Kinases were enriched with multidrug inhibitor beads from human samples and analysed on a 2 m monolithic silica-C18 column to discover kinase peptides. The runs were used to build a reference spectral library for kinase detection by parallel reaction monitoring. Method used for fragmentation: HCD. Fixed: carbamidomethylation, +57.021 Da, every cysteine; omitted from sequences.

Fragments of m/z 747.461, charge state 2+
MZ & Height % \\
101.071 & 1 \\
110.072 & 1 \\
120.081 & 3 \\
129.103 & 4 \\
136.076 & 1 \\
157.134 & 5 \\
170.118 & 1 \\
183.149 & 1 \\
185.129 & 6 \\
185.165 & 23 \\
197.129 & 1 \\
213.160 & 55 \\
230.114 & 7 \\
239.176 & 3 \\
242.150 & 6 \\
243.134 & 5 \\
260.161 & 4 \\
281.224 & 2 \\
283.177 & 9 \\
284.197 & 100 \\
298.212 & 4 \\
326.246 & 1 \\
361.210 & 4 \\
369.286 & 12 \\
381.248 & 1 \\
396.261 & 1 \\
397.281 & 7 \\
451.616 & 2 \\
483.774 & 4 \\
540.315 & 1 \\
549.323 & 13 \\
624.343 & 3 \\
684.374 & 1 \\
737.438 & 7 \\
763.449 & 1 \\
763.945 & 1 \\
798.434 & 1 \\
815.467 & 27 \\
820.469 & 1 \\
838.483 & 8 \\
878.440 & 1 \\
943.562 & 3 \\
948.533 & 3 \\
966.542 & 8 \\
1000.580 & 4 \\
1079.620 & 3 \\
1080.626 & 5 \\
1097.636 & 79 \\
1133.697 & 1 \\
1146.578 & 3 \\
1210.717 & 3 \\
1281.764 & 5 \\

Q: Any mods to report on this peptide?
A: No, none to report.

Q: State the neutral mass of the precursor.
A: It comes to 1492.907 Da, via (m/z − 1.00728) × 2.

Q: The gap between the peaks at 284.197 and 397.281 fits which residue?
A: The spacing of 113.084 matches leucine or isoleucine (L/I), whose residue mass is 113.084.

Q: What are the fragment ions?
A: 284.197 [b3], 1097.636 [y10], 213.160 [b2], 815.467 [y7], 185.165 [a2], 549.323 [y10^2+], 369.286 [a4], 283.177 [int PGK], 397.281 [b4], 230.114 [int TQ], 242.150 [y2-H2O], 185.129 [int LA], 243.134 [y2-NH3], 1281.764 [y12], 157.134 [int LA-CO], 298.212 [int LAL], 1000.580 [y9], 361.210 [y3], 260.161 [y2], 1210.717 [y11], 1079.620 [y10-H2O], 120.081 [immonium F], 943.562 [y8], 684.374 [int PPFLTQ], 101.071 [immonium Q], 798.434 [y7-NH3], 540.315 [y10-H2O^2+], 396.261 [int LPGK]

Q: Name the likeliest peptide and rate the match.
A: {"VLALPGKPPFLTQL": "99%"}

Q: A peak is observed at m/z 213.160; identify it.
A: m/z 213.160 = b2; the first 2 residues (VL), charge 1+.

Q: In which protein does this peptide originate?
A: Protein kinase C beta type (PRKCB, P05771), residues 393 to 406.